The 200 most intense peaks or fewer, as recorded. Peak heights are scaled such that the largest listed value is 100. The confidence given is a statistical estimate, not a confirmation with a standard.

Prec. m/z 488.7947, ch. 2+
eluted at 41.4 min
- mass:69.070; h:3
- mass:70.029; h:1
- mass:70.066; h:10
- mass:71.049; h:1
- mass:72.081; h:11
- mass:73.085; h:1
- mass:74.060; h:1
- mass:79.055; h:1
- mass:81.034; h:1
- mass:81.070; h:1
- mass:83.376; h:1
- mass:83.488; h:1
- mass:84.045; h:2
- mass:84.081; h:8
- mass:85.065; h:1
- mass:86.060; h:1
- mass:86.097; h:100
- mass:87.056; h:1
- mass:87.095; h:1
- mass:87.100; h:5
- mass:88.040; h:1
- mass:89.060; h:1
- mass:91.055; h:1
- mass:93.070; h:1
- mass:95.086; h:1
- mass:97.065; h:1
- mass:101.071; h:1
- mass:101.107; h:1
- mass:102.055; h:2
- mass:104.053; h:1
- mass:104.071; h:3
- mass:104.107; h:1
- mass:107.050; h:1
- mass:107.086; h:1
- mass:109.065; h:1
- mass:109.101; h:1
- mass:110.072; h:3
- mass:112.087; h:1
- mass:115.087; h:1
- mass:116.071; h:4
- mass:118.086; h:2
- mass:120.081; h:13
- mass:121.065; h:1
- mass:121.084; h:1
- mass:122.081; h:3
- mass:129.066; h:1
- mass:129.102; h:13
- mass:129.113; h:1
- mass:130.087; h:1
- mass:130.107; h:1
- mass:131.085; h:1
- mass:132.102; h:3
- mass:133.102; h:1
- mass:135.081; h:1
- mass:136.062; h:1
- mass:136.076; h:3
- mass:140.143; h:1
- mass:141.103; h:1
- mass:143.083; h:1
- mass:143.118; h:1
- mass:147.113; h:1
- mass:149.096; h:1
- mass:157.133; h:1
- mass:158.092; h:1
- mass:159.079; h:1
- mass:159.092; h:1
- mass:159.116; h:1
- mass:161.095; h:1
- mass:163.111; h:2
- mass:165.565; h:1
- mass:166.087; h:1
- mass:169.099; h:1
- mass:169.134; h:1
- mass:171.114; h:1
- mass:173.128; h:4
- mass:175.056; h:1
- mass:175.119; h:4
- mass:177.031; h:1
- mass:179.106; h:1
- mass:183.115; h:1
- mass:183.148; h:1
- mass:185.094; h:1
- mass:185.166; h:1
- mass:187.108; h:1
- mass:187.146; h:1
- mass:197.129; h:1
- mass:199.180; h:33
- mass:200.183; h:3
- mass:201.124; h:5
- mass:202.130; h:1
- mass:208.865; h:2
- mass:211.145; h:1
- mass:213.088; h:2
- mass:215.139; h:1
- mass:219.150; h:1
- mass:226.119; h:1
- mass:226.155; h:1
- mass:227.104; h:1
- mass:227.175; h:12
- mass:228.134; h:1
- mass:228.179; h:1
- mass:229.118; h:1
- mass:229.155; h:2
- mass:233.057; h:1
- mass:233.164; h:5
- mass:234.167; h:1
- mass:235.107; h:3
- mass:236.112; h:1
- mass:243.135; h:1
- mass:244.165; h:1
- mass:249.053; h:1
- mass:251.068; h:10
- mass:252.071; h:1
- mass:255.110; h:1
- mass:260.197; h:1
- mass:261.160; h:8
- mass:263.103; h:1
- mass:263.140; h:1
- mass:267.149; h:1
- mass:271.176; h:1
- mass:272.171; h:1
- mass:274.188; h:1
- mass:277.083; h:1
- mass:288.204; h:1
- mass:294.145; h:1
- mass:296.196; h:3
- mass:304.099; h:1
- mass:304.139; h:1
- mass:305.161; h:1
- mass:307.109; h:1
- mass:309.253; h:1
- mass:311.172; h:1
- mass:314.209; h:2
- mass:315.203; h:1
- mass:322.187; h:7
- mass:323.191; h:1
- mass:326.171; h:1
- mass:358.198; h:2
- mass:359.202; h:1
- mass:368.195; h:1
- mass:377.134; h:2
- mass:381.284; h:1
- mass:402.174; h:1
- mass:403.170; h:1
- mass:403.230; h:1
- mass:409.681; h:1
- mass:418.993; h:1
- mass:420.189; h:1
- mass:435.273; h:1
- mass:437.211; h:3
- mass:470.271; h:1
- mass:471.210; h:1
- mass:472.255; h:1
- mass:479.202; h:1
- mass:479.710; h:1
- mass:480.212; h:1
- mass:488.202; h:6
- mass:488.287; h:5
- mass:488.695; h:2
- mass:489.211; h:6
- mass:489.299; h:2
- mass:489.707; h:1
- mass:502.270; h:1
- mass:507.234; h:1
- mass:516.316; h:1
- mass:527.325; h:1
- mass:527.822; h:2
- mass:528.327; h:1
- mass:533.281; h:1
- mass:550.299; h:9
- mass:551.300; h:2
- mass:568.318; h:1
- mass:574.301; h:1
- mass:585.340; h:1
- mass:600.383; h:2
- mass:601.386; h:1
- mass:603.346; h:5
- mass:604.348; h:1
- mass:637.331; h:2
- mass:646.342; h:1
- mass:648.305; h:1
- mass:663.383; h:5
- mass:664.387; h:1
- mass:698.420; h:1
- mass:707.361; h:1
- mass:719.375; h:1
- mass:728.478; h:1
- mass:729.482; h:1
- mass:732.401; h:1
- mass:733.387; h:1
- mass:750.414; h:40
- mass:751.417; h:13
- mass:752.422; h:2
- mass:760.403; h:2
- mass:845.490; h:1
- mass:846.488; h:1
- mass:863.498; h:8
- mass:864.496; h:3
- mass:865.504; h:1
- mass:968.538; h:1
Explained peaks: {"166.09": "y1 +F", "322.19": "y2 +R", "437.21": "y3 +D", "550.30": "y4 +I", "663.38": "y5 +L", "750.41": "y6 +S", "863.50": "y7 +L", "227.18": "b2 +IL", "314.21": "b3 +S", "305.16": "y2-NH3", "420.19": "y3-NH3", "732.40": "y6-H2O", "733.39": "y6-NH3", "845.49": "y7-H2O", "296.20": "b3-H2O", "199.18": "a2", "173.13": "int LS-CO", "183.12": "int LS-H2O", "201.12": "int LS", "229.12": "int ID", "86.10": "L/I immonium", "88.04": "D immonium", "112.09": "R-NH3 immonium", "120.08": "F immonium", "129.11": "R immonium", "87.10": "L/I immonium isotope", "121.08": "F immonium isotope", "200.18": "a2 isotope", "228.18": "b2 isotope", "323.19": "y2 isotope", "551.30": "y4 isotope", "664.39": "y5 isotope", "751.42": "y6 isotope", "752.42": "y6 2nd isotope", "846.49": "y7-H2O isotope", "864.50": "y7 isotope", "865.50": "y7 2nd isotope"}
Peptide: ILSLIDRF, 0.99
Formula: C46H77N11O12 | Calculated mass: 975.5753 Da | Mass error: -0.5 ppm | Share of listed intensity explained: 54% | Bonds covered: 7 of 7 | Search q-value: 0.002

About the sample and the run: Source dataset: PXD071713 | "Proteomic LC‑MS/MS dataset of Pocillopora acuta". Organism: Pocillopora acuta. Sample conditions: material: whole larvae (pool of 10); time: planula larva. Peptides were produced with trypsin as the protease. Instrument used: Q Exactive HF. Fragmentation used: HCD.